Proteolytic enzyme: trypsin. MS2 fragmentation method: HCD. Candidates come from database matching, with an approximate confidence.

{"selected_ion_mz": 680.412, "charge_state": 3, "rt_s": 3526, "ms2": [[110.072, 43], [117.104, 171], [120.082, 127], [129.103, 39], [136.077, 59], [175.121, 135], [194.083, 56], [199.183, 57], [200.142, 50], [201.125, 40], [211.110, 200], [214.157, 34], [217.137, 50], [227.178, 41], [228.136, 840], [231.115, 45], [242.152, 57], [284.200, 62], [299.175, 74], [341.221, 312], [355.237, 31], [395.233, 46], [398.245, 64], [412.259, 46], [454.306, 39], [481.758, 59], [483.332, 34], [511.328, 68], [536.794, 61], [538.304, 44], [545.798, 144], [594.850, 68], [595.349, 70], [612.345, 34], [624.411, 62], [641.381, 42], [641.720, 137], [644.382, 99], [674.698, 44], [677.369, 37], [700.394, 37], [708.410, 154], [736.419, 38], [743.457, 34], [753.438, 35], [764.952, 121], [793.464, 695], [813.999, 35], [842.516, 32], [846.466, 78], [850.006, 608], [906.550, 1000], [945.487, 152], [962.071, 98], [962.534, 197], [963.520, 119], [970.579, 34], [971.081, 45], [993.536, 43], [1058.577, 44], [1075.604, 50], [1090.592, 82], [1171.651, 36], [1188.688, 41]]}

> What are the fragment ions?
136.077: immonium Y, 175.121: y1, 199.183: int(LL-CO), 200.142: a2, 211.110: b2-NH3, 214.157: int(QL-CO), 227.178: int(LL), 228.136: b2, 242.152: int(QL), 284.200: int(LLG), 299.175: int(GLQ), 341.221: b3, 355.237: int(QLL), 398.245: int(GLQV), 412.259: int(QLLG), 454.306: b4, 481.758: y7^2, 483.332: a5, 511.328: b5, 538.304: y8^2, 594.850: y9^2, 595.349: y9^2 isotope, 624.411: b6, 644.382: y10^2, 708.410: y11^2, 736.419: y5, 764.952: y12^2, 793.464: y13^2, 850.006: y14^2, 906.550: y15^2, 945.487: y7-NH3, 962.071: y16-NH3^2, 970.579: y16^2, 971.081: y16^2 isotope, 1058.577: y8-NH3, 1075.604: y8, 1171.651: y9-NH3, 1188.688: y9

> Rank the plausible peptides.
VQLLGLQVLLPEYLRER - very high, 99%

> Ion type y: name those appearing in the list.
y1, y5, y7, y8, y9, y10, y11, y12, y13, y14, y15 and y16.

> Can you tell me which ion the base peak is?
m/z 906.550 is due to y15^2, that is, the last 15 residues (LLGLQVLLPEYLRER), charge 2+.